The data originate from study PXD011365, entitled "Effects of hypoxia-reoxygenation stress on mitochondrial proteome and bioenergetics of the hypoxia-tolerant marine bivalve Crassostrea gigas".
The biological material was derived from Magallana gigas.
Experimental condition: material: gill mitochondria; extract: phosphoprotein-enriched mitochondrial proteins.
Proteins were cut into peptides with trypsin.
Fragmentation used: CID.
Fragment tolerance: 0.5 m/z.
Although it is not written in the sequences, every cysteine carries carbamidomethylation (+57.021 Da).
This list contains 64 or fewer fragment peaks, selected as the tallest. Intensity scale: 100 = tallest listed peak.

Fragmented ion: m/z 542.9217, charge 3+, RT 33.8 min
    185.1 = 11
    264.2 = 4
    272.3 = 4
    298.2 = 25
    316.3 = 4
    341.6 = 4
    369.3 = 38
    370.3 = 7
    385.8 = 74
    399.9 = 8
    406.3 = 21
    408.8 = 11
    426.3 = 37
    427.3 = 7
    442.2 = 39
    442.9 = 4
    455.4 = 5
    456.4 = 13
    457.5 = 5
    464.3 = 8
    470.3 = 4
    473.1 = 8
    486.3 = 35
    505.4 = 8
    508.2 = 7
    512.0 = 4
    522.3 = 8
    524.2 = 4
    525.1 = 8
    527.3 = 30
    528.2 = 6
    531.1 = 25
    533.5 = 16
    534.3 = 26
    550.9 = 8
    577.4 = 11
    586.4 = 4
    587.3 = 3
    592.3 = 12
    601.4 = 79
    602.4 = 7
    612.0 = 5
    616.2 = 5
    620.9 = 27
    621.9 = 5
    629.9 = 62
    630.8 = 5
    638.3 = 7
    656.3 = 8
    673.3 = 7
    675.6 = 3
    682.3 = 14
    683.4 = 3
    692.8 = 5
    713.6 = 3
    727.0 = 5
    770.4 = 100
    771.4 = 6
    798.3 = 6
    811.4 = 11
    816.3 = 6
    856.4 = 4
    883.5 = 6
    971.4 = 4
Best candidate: LRADPEECETGPPR
Certainty: high
Chemical formula: C66H107N21O25S
Calculated monoisotopic mass: 1625.7468 Da
Mass error: -2.1 ppm
Share of listed intensity explained: 52%
Bonds covered: 10 of 13
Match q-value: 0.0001
Source protein: 3-mercaptopyruvate sulfurtransferase (CGI_10009926, K1PC69)
Position in protein: 111-124
Taxon: Magallana gigas
Neutral mass: 1625.743 Da
Order taken from the database: R2-D4, P5-E6
Assignments:
601.4	b10 2+
629.9	b11 2+
369.3	y3
426.3	y4
486.3	b8 2+
527.3	y5
620.9	b11-H2O 2+
406.3	b7 2+
682.3	b6
456.4	b4
592.3	b10-H2O 2+
811.4	b7
185.1	y3 2+
577.4	y10-H2O 2+
408.8	y7 2+
505.4	y13 3+
656.3	y6
550.9	b9 2+
427.3	y4 isotope
370.3	y3 isotope
816.3	y7
798.3	y7-H2O
528.2	y5 isotope
457.5	b4 isotope
727.0	b13 2+
272.3	y2
264.2	y5 2+
586.4	y10 2+
683.4	b6 isotope